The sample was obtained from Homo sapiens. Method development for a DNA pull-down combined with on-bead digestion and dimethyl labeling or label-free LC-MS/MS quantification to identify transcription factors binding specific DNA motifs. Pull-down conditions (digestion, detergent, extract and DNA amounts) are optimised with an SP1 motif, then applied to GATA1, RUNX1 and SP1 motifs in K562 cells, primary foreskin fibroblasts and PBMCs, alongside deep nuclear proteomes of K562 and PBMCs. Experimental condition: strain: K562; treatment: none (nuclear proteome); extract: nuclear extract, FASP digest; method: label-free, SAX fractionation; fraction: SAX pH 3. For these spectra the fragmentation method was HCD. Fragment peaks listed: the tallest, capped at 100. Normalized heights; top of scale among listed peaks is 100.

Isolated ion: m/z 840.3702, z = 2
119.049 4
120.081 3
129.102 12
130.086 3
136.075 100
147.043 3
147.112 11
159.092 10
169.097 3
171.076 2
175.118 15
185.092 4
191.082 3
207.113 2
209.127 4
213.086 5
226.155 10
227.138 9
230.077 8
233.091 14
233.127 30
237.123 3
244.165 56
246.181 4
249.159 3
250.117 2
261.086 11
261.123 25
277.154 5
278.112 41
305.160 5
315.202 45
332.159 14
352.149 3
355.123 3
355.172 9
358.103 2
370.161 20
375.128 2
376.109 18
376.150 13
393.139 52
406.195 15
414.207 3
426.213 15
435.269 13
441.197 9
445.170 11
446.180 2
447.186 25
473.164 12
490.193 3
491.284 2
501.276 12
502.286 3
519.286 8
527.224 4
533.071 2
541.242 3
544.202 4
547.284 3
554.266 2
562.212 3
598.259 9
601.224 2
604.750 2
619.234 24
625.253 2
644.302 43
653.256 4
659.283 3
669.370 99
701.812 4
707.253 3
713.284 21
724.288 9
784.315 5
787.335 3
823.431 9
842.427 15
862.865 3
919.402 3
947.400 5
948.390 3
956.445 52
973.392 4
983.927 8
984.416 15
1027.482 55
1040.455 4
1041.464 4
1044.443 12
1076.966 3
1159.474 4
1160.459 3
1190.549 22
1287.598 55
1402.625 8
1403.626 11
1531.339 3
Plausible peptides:
1) YNDPYADGDPAWAPK, 0.99
Modified residues: none | Organism: Homo sapiens | Precursor neutral mass: 1678.726 Da
Annotated peaks: y(1)+ at 147.112 | y(2)+ at 244.165 | y(3)+ at 315.202 | y(4)+ at 501.276 | y(6)+ at 669.370 | y(9)+ at 956.445 | y(10)+ at 1027.482 | y(11)+ at 1190.549 | y(12)+ at 1287.598 | y(12)++ at 644.302 | y(13)+ at 1402.625 | y(13)++ at 701.812 | b(2)+ at 278.112 | b(3)+ at 393.139 | b(4)+ at 490.193 | b(5)+ at 653.256 | b(6)+ at 724.288 | y(1)-H2O+ at 129.102 | y(1)-NH3+ at 130.086 | y(2)-H2O+ at 226.155 | y(2)-NH3+ at 227.138 | b(2)-NH3+ at 261.086 | b(3)-H2O+ at 375.128 | b(3)-NH3+ at 376.109 | b(4)-NH3+ at 473.164 | a(2)+ at 250.117 | internal PA at 169.097 | internal DP-CO at 185.092 | internal DP at 213.086 | internal ND at 230.077 | internal PY-CO at 233.127 | internal PY at 261.123 | internal PYA at 332.159 | internal PAW at 355.172 | internal DPY at 376.150 | internal PAWA at 426.213 | internal DPYA at 447.186 | internal PYADGD at 619.234 | Imm-Y at 136.075 | Imm-W at 159.092 | y(13)+ iso1 at 1403.626